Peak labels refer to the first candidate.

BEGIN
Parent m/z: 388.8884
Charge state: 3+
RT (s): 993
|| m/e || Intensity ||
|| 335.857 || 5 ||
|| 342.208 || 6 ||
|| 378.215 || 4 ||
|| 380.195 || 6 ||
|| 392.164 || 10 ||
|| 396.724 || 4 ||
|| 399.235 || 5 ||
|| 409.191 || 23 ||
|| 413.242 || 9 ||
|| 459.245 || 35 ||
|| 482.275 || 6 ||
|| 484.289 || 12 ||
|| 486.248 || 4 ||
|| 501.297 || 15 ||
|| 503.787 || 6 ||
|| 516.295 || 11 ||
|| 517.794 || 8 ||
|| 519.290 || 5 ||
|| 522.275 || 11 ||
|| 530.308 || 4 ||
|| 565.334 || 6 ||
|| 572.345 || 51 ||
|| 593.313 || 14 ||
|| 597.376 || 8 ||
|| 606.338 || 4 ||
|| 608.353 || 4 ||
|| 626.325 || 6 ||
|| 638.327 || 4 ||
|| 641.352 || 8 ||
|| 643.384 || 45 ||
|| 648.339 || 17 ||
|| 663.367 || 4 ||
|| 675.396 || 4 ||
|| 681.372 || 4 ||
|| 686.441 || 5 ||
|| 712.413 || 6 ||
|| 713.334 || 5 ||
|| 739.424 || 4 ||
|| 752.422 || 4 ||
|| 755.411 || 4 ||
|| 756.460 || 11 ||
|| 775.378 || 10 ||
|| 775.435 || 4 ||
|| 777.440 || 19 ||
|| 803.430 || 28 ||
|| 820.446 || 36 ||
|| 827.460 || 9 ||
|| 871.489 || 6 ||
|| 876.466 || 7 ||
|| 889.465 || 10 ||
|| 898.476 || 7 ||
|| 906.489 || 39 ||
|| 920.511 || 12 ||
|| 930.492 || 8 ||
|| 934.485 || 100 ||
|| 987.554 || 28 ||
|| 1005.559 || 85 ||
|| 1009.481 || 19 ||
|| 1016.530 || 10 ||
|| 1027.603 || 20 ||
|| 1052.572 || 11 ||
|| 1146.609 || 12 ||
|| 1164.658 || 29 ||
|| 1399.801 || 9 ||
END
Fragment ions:
y(5)	572.345
y(6)	643.384
y(7)	756.460
y(8)	871.489
y(9)	1027.603
b(3)	409.191
b(4)	522.275
b(5)	593.313
b(7)	820.446
b(8)	934.485
y(4)-NH3	484.289
b(3)-NH3	392.164
b(7)-NH3	803.430
b(9)-NH3	1016.530
a(8)	906.489
precursor	1164.658
Candidate peptides:
1. HRDLAARNVL (0.90)
2. HRDIAARNVL (0.10)
The sequence fits with Ile and with Leu.
Calculated monoisotopic mass: 1163.6523 Da; Explained intensity: 48%; Observed mass: 1163.643 Da; Order taken from the database: A6-R7, V9-L10

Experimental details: Organism(s): Homo sapiens. Digestion: none; peptides measured without protease treatment. Acquisition instrument: Bruker Daltonics timsTOF series.